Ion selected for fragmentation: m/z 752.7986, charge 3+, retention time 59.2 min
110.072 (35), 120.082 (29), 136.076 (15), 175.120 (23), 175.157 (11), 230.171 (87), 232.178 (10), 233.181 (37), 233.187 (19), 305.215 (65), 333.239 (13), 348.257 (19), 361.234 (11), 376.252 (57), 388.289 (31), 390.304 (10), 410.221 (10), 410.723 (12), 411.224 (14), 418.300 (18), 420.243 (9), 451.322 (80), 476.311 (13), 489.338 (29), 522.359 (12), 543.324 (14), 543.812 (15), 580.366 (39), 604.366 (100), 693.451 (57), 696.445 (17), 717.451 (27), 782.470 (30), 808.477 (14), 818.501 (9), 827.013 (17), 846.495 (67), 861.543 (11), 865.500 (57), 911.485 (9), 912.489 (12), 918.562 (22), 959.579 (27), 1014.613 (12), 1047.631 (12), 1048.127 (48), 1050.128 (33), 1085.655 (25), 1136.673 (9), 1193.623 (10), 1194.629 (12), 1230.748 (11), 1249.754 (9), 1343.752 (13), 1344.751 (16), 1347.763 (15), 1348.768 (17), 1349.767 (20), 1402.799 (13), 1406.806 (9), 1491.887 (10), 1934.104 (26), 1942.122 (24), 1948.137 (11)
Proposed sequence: [+304.2071]-ALDLELK[+304.2071]GDIEK[+304.2071] (0.99)
Molecular formula: C83[13C]21H177N17[15N]6O30 | Calculated monoisotopic mass: 2255.3558 Da | Error: +8.0 ppm | Cleavages seen: 11 of 11 | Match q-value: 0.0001 | Observed mass: 2255.374 Da | Order not fixed by the main ion series: none
Fragment ions: 604.366 b3 | 451.322 y1 | 846.495 b5 | 305.215 intact tag | 376.252 b1 | 865.500 y5 | 693.451 y3 | 580.366 y2 | 782.470 b9++ | 489.338 b2 | 717.451 b4 | 959.579 b6 | 348.257 a1 | 696.445 b7++ | 827.013 y9++ | 808.477 y4 | 818.501 y9-NH3++

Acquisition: Sample species: Mus musculus. Recorded for this sample: run type: fraction series; material: liver; fraction: 48. Protease used: trypsin. The mass spectrometer used was Orbitrap Exploris 480, with HCD as the fragmentation method.